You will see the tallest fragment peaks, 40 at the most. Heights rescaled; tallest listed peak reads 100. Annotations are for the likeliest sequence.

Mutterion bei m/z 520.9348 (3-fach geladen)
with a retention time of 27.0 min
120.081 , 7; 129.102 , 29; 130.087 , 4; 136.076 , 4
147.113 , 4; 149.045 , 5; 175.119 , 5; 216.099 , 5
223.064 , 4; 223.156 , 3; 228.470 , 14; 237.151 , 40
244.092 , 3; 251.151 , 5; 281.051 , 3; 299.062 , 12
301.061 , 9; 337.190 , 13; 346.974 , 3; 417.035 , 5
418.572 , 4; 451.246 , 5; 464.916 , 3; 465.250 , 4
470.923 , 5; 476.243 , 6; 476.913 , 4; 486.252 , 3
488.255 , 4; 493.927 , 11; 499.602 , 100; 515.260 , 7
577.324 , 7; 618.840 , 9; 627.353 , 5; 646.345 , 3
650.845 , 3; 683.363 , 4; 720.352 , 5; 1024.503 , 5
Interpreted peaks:
175.119,y1
237.151,y4(2+)
337.190,y6(2+)
451.246,y8(2+)
244.092,b2
577.324,y10-NH3(2+)
650.845,y11-NH3(2+)
1024.503,b9-CH4SO
216.099,a2
499.602,prec-CH4SO(3+)
515.260,prec-NH3(3+)
Candidate: NEM[Oxidation]LRVEAEARAR
How sure: highly likely, 90%
PTMs: oxidation on M3 | Precursor mass error: -0.8 ppm | Matched intensity: 51% | Bonds covered: 5 of 12 | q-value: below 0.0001 | Taxon: Homo sapiens | Observed mass: 1559.783 Da | Residues the ladder does not order: N1-E2, M3-R5, V6-E7, A8-E9, A10-A12

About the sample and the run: The sample is from Homo sapiens. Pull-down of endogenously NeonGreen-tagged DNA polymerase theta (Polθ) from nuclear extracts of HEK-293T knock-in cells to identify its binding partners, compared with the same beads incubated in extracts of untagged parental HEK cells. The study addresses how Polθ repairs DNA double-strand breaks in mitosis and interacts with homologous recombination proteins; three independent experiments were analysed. The peptides result from digestion with trypsin. Tandem mass spectra were obtained on Orbitrap Exploris 480 by means of HCD fragmentation.